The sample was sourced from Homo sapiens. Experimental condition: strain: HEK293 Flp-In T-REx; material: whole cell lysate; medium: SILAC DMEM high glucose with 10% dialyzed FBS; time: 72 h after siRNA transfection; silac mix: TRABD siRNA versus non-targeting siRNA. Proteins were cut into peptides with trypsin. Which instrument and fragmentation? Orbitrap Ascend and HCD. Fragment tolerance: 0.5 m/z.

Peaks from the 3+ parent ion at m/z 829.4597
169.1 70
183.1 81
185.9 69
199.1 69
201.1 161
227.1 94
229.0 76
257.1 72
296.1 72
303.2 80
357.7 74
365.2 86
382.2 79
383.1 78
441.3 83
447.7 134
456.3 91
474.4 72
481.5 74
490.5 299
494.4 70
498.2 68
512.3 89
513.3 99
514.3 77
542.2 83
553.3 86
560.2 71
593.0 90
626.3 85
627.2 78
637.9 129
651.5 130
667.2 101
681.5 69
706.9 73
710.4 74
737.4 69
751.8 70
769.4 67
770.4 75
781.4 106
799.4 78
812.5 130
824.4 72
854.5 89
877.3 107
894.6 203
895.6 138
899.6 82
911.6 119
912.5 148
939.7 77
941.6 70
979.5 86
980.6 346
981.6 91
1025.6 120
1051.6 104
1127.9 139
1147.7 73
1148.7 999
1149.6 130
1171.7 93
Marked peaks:
185.9 → y3++
626.3 → y5+
812.5 → y7+
980.6 → y9+
1051.6 → y10+
1148.7 → y11+
257.1 → b3+
799.4 → b8+
912.5 → b9+
1025.6 → b10+
513.3 → b10++
169.1 → b2-NH3+
781.4 → b8-H2O+
981.6 → y9+ 13C
1149.6 → y11+ 13C
ID: NAAQELATLLLSLPAPASVQQQSK[+8.0142]
How sure: secure
Theoretical neutral mass: 2485.3632 Da; Bond coverage: 10 of 23; Source protein: E3 ubiquitin-protein ligase UBR4 (UBR4, Q5T4S7); Species: Homo sapiens; Precursor neutral mass: 2485.357 Da